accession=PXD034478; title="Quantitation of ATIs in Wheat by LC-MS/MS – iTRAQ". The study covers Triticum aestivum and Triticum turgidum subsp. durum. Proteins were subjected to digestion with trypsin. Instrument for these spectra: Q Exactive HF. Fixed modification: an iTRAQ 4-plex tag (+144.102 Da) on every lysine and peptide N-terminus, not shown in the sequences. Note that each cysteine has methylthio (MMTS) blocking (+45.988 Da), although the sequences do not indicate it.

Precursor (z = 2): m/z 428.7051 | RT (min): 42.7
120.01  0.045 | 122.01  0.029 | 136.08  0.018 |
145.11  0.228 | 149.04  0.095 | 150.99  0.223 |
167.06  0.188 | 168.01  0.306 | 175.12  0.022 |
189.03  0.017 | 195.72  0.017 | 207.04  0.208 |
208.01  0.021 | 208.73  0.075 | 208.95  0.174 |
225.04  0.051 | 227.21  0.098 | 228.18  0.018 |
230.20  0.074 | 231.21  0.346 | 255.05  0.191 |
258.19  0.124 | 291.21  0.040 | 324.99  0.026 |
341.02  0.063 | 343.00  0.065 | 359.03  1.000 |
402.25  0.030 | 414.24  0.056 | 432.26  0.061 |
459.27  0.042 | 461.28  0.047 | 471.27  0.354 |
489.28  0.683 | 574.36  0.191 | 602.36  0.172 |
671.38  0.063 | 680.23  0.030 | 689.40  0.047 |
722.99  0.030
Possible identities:
1. ISSGLSC | 95%
PTMs: only the fixed ones; Molecular formula: C31[13C]3H61N8[15N]O12S2; Intensity explained: 47%; Cleavage: one end was not made by the enzyme; Residues the ladder does not order: none
Ion assignments: 145.11 intact tag; 168.01 y1; 230.20 a1; 255.05 y2; 258.19 b1; 414.24 b3-H2O; 432.26 b3; 461.28 a4; 471.27 b4-H2O; 489.28 b4; 574.36 a5; 602.36 b5; 671.38 b6-H2O; 689.40 b6